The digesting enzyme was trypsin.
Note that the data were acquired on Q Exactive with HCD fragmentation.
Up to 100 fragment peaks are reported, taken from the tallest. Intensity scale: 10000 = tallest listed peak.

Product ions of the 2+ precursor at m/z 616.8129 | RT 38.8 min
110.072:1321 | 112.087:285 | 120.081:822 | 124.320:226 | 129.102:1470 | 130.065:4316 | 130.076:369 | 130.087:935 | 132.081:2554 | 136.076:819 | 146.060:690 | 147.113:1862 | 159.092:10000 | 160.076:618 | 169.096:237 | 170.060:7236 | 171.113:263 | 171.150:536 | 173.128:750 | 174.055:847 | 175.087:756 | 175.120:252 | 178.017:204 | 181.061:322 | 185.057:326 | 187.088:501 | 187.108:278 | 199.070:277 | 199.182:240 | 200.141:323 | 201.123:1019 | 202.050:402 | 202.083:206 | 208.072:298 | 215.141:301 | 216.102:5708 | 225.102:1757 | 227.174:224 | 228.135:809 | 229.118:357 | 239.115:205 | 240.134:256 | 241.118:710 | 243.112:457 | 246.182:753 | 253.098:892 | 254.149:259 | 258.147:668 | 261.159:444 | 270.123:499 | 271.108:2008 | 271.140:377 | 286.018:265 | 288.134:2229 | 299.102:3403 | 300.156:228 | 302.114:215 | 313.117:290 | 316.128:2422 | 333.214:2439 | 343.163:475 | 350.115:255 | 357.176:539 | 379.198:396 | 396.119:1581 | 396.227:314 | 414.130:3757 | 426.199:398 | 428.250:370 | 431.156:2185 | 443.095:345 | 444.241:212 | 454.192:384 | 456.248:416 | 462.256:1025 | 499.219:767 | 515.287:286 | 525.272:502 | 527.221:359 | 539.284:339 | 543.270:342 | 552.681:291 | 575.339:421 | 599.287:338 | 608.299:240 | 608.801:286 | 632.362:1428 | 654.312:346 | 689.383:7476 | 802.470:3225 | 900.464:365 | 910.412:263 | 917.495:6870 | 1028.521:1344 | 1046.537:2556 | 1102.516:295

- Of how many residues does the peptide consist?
  11 residues.

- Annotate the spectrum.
  129.102: y1-18, 130.087: y1-17, 147.113: y1, 159.092: immonium W, 169.096: int SV-18, 171.113: int IG, 187.108: int SV, 201.123: int DI-28, 228.135: int IGG, 229.118: int DI, 246.182: y2, 288.134: a2, 300.156: int GLE, 316.128: b2, 333.214: y3, 343.163: int DIGG, 357.176: int GGLE, 431.156: b3, 444.241: y4-18, 462.256: y4, 575.339: y5, 608.299: precursor-17^2+, 608.801: precursor-17^2+ 13C, 632.362: y6, 689.383: y7, 802.470: y8, 900.464: y9-17, 917.495: y9, 1028.521: y10-18, 1046.537: y10

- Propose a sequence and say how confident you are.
  WEDIGGLESVK
Conf.: very strong

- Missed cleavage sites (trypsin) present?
  It has none.

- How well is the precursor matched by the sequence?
  The calculated value is m/z 616.8115, and the resulting error is +2.3 ppm.

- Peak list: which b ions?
  b2 and b3.

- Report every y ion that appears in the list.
  y1, y2, y3, y4, y5, y6, y7, y8, y9 and y10.